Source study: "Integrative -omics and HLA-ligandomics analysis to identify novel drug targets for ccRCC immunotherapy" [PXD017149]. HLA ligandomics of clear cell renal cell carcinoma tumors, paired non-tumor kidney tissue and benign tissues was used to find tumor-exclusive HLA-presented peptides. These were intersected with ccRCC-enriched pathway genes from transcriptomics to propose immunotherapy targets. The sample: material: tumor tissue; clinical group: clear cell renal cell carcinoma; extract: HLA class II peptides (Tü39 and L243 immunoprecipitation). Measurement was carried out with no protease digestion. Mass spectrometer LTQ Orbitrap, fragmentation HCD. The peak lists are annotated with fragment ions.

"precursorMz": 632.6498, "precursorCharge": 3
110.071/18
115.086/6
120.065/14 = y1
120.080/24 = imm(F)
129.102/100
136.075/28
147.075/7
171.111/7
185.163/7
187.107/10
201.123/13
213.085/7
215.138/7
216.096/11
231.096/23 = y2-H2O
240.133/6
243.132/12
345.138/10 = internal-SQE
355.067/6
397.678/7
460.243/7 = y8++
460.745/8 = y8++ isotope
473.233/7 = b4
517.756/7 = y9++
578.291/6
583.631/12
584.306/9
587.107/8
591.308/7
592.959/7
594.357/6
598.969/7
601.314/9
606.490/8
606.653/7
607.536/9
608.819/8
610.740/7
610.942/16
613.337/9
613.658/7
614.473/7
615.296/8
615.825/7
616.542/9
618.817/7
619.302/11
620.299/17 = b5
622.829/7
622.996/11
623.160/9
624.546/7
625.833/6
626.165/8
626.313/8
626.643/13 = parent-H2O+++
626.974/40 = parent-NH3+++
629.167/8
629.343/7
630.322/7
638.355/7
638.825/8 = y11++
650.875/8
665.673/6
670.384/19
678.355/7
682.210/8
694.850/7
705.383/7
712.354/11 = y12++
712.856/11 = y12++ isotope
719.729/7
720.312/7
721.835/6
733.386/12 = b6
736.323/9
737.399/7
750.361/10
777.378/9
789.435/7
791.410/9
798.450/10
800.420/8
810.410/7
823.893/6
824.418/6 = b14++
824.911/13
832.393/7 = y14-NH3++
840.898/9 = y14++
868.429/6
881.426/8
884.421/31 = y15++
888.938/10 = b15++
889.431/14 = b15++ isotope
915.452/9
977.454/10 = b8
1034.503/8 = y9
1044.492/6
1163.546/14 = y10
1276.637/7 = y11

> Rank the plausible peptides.
  KSQEFLEDADRKSLET: 99%

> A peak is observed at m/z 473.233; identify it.
For m/z 473.233, the assignment is b4: the first 4 residues (KSQE), charge 1+.